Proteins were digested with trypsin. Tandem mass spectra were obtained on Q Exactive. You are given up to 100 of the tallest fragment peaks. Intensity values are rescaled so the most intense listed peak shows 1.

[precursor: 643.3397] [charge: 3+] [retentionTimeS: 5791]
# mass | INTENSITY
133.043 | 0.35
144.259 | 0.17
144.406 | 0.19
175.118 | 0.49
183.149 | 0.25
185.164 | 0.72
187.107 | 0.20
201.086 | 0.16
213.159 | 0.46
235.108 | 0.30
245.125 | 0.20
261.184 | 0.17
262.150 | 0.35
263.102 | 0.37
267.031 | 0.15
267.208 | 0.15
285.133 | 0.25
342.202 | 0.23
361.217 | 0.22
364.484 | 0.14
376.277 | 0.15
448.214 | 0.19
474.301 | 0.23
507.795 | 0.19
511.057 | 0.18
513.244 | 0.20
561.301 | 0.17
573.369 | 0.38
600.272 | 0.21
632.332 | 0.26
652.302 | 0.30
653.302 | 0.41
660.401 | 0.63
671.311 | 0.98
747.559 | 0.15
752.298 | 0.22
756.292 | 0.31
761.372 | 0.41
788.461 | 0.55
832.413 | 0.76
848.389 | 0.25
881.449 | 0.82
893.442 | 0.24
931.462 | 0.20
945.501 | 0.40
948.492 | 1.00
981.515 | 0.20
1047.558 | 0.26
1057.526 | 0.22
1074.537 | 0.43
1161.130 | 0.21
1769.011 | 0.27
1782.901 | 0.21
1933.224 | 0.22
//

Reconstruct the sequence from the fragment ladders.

Converting the precursor at m/z 643.3397 (3+) to neutral mass gives 1926.997 Da.

With water plus a proton (19.018) as the starting point, the y ladder from the C-terminus reads:
y1 175.118: +156.100 = R
y2 262.150: +87.032 = S
y3 361.217: +99.067 = V
y4 474.301: +113.084 = L/I
y5 573.369: +99.068 = V
y6 660.401: +87.032 = S
y7 788.461: +128.060 = Q
y8 948.492: +160.031 = C(+57.02)
y9 1047.558: +99.066 = V
The last y ion falls 880.45 short of MH+, which corresponds to residues left unassigned

b-ion series, N-terminus onward, starting at 1.007 (a proton):
b2 285.133: +284.126 = a gap consistent with F + H
b4 513.244: +228.111 = a gap consistent with D + L/I, or E + V, or M + P
b5 600.272: +87.028 = S
b6 671.311: +71.039 = A
b8 881.449: +210.138 = a gap consistent with L/I + P

Putting the steps together: (284.126 Da)(228.111 Da)SA(210.138 Da)VC[+57.0215]QSVLVSR. This is not a full sequence. Any L could be I.

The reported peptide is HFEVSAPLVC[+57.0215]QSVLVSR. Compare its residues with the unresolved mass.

HF weighs 284.127, for the gap of 284.126.
EV weighs 228.111, for the gap of 228.111.
PL weighs 210.137, for the gap of 210.138.
The peptide's calculated mass is 1926.999 Da.

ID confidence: very high, 99%
Annotated peaks: 175.12 -> y1, 262.15 -> y2, 361.22 -> y3, 474.30 -> y4, 573.37 -> y5, 660.40 -> y6, 788.46 -> y7, 948.49 -> y8, 1047.56 -> y9, 285.13 -> b2, 513.24 -> b4, 600.27 -> b5, 671.31 -> b6, 881.45 -> b8, 245.13 -> y2-NH3, 931.46 -> y8-NH3, 653.30 -> b6-H2O, 187.11 -> int VS, 133.04 -> C(cam) immonium
Apparently also in the isolation window: LVELAEALESGR [z=2] - 213.16 -> b2, 342.20 -> b3, 448.21 -> y4, 561.30 -> y5, 632.33 -> y6, 761.37 -> y7, 832.41 -> y8, 945.50 -> y9, 1074.54 -> y10